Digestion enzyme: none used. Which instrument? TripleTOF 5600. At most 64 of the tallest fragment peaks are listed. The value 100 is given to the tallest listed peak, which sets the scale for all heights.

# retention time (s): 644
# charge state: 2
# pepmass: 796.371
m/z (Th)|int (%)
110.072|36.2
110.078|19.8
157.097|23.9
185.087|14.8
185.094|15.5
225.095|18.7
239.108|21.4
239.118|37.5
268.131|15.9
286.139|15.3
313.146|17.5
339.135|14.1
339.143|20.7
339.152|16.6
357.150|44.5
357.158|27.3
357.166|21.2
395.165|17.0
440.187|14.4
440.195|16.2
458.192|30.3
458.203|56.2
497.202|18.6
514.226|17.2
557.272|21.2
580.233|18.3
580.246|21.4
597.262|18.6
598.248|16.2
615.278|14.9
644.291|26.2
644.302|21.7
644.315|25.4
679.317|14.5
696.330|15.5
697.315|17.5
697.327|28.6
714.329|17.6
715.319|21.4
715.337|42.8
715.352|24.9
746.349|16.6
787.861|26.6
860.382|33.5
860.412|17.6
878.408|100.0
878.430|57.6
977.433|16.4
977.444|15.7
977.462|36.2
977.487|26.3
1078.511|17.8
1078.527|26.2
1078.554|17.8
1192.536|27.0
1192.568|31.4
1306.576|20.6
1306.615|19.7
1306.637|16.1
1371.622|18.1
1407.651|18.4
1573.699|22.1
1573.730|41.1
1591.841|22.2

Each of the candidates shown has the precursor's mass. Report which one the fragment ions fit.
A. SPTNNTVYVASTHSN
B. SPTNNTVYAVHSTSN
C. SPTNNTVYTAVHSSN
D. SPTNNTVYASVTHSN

Choice D (SPTNNTVYASVTHSN).

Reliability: almost certain
Annotated peaks:
357.150 y3
458.203 y4
557.272 y5
644.302 y6
715.337 y7
878.408 y8
977.462 y9
1078.511 y10
1192.568 y11
1306.615 y12
1407.651 y13
185.094 b2
286.139 b3
514.226 b5
615.278 b6
714.329 b7
339.143 y3-H2O
440.187 y4-H2O
697.327 y7-H2O
268.131 b3-H2O
497.202 b5-NH3
597.262 b6-H2O
598.248 b6-NH3
696.330 b7-H2O
697.315 b7-NH3
860.382 b8-NH3
157.097 a2
787.861 p-NH3^2
225.095 int HS
239.118 int TH
313.146 int PTN
110.072 imm H